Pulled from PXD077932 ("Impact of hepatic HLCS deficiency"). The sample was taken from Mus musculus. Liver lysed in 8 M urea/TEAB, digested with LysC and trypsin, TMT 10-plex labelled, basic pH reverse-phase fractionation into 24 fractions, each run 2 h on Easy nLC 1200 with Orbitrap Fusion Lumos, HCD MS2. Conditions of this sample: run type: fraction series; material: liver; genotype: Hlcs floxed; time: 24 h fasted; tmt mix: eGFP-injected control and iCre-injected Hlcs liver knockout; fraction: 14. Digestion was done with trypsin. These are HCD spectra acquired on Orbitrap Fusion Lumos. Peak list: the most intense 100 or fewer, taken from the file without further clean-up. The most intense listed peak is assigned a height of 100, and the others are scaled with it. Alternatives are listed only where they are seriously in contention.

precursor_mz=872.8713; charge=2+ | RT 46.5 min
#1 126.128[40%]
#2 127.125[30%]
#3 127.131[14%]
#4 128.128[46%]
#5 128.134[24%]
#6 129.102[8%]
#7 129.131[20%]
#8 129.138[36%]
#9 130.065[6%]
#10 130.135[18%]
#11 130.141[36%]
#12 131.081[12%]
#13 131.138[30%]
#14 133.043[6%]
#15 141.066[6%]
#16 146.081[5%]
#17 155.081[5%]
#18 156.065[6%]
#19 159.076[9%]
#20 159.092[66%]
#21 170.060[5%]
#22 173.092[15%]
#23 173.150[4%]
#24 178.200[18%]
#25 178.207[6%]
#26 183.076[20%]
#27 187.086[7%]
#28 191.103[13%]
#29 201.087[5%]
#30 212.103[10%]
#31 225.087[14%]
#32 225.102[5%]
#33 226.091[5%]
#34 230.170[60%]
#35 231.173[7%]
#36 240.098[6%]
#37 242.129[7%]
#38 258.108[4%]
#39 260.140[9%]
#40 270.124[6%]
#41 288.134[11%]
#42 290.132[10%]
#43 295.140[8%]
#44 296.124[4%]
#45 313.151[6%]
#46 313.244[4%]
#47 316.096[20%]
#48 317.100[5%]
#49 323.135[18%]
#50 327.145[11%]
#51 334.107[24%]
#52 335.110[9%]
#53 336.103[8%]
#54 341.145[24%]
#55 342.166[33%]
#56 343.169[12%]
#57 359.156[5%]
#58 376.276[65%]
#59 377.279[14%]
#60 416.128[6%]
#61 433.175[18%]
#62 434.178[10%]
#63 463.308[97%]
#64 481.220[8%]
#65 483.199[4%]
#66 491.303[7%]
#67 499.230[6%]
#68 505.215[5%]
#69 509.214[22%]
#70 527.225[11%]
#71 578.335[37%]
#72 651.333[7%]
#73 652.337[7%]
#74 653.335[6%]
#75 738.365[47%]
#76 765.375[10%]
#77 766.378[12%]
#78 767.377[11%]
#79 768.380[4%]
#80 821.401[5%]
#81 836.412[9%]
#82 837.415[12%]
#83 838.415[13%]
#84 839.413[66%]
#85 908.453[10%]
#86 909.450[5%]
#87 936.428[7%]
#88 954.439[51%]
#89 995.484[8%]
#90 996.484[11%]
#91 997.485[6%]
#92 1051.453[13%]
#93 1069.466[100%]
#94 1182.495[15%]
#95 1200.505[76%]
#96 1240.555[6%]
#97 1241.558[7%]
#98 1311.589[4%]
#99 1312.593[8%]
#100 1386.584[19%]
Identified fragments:
376.276,y1
463.308,y2
578.335,y3
738.365,y4
839.413,y5
954.439,y6
1069.466,y7
1200.505,y8
1386.584,y9
201.087,b2
258.108,b3
359.156,b4
821.401,y5-H2O
936.428,y6-H2O
1051.453,y7-H2O
1182.495,y8-H2O
183.076,b2-H2O
240.098,b3-H2O
341.145,b4-H2O
527.225,b5-H2O
173.092,a2
131.081,int. GT-CO
141.066,int. GT-H2O
159.076,int. GT
260.140,int. TW-CO
270.124,int. TW-H2O
288.134,int. TW
133.043,Imm-C(cam)
159.092,Imm-W
230.170,intact tag
126.128,reporter
127.125,reporter
127.131,reporter
128.128,reporter
128.134,reporter
129.131,reporter
129.138,reporter
130.135,reporter
130.141,reporter
131.138,reporter
231.173,intact tag isotope
377.279,y1 isotope
Peptide matches:
1) EAGTWMDDTC[Carbamidomethyl]DSK[TMT6plex] | high, 99%
Modified residues: carbamidomethylation on C10 and a TMT 6/10/11-plex tag on K13; Molecular formula: C68[13C]4H110N17[15N]O28S2; Calculated monoisotopic mass: 1743.7283 Da; Error: -0.1 ppm; Intensity explained: 69%; Backbone bonds with an ion: 11 of 12; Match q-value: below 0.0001; From protein: Macrophage mannose receptor 1 (Mrc1, Q61830); Location: 1061-1073; Organism: Mus musculus; Neutral mass: 1743.728 Da